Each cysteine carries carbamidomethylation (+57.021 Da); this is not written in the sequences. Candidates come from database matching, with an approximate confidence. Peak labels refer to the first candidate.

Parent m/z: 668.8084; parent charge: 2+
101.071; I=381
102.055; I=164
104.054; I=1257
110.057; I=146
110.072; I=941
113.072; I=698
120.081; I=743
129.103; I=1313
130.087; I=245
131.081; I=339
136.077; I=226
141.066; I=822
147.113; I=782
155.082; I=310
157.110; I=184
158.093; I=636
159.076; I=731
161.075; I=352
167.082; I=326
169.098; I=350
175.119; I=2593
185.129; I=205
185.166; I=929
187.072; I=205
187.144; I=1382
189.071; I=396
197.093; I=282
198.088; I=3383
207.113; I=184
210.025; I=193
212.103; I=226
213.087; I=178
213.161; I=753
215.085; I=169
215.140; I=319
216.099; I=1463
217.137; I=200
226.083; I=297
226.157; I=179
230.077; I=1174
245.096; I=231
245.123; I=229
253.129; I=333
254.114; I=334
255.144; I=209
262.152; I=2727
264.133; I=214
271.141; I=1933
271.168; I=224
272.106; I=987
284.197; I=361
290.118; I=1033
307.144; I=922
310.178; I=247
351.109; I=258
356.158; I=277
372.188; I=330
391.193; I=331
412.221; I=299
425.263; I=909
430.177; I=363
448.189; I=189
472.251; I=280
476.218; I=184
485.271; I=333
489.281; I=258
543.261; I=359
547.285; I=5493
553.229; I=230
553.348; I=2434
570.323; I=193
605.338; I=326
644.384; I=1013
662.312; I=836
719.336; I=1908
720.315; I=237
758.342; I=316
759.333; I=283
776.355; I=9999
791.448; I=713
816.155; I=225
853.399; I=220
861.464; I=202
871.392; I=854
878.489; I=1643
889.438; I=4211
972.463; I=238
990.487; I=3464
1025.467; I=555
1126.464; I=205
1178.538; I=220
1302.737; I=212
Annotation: 175.119 y1, 262.152 y2, 391.193 y3, 547.285 y5, 662.312 y6, 719.336 y7, 776.355 y8, 889.438 y9, 990.487 y10, 1178.538 y12, 159.076 b2, 216.099 b3, 448.189 b5, 157.110 y1-H2O, 158.093 y1-NH3, 245.123 y2-NH3, 472.251 y4-H2O, 758.342 y8-H2O, 759.333 y8-NH3, 141.066 b2-H2O, 198.088 b3-H2O, 430.177 b5-H2O, 543.261 b6-H2O, 131.081 a2, 161.075 int(GM-CO), 187.144 int(TL-CO), 189.071 int(GM), 215.140 int(TL), 230.077 int(GGD), 272.106 int(TGM-H2O), 290.118 int(TGM), 102.055 immonium E, 104.054 immonium M
Sequence: GTGMTLGGDGVESR, 0.99
Chemical formula: C52H89N17O22S | Precursor error: -5.0 ppm | Matched intensity: 64% | Bond coverage: 11 of 13 | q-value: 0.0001 | Precursor neutral mass: 1335.602 Da | Stretches of unproven order: G1-T2, G10-V11

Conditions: The origin of the sample is Neurospora crassa. Conditions of this sample: strain: FGSC 2489; genotype: wild type; medium: Vogel's salts, pre-grown on 2% sucrose; treatment: D-xylose; dose: 2 mM; time: 2 minute. The digest was prepared with trypsin. Spectra from Q Exactive.